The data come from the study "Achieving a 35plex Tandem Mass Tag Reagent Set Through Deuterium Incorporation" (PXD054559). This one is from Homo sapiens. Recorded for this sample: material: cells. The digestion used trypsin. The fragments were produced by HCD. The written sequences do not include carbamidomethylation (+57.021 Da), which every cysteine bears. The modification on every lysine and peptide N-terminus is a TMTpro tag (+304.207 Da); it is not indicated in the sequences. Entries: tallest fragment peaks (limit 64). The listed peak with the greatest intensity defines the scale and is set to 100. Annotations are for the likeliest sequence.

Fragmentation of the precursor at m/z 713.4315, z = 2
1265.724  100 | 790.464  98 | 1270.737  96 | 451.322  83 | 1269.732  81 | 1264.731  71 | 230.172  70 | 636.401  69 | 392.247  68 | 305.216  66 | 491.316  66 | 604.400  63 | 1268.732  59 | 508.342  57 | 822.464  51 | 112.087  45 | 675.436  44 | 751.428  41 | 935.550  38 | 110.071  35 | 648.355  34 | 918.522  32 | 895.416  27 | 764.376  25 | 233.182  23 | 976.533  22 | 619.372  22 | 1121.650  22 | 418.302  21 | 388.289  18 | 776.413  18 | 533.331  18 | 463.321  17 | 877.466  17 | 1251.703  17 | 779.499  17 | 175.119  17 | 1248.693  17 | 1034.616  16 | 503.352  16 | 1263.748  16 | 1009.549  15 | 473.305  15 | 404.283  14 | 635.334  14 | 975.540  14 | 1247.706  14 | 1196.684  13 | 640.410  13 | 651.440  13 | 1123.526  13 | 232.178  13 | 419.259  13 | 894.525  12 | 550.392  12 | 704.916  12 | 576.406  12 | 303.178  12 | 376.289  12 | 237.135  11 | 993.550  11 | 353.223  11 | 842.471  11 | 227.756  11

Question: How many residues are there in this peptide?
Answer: Its length is 8 residues.

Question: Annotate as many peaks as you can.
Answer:
- b5, 790.464
- y1, 451.322
- y3, 636.401
- b1, 392.247
- intact tag, 305.216
- b2, 491.316
- b3, 604.400
- y2, 508.342
- y5, 822.464
- b4, 675.436
- y4, 751.428
- y6, 935.550
- b6, 918.522
- y3-NH3, 619.372
- a2, 463.321
- y7, 1034.616
- b2-H2O, 473.305
- b7, 975.540
- parent-NH3^2, 704.916
- a3, 576.406

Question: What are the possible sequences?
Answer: SVLADQGK (high)

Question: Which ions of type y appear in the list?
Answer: y1, y2, y3, y4, y5, y6 and y7.

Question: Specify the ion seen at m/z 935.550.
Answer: m/z 935.550 corresponds to y6, i.e. the last 6 residues (LADQGK), charge 1+.

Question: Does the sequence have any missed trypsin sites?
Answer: Zero.

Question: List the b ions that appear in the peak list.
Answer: b1, b2, b3, b4, b5, b6 and b7.